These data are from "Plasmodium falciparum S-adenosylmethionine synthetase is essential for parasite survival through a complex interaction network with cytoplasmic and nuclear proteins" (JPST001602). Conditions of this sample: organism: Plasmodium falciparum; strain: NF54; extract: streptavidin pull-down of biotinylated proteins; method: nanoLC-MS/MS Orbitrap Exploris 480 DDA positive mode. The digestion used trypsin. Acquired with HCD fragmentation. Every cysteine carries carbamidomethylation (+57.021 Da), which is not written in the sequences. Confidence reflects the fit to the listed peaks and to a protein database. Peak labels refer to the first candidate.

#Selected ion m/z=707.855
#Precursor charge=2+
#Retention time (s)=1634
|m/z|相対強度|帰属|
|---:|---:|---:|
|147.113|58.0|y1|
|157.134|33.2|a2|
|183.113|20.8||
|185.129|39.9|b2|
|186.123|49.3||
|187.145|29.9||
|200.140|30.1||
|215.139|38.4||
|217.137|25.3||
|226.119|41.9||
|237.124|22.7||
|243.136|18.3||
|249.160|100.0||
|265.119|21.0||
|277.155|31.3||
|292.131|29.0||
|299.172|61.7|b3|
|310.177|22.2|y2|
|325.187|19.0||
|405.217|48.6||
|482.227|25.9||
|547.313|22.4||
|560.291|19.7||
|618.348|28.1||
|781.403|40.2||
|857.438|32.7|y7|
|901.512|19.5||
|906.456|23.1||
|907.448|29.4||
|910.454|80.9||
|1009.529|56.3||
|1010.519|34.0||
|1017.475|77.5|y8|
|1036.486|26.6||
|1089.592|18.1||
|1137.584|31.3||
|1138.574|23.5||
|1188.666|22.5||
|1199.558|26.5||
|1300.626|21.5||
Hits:
1) IANVCGDVYIYK: 0.99
Chemical formula: C64H99N15O19S; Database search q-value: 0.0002; Order not shown by the fragments: I1-A2, G6-I10
Likely also present: LYQVEYASEAIK, 2+, precursor 707.37. Ions: b2 277.155, b3 405.217, y5 547.313, y6 618.348, y8 910.454, y9 1009.529, y10 1137.584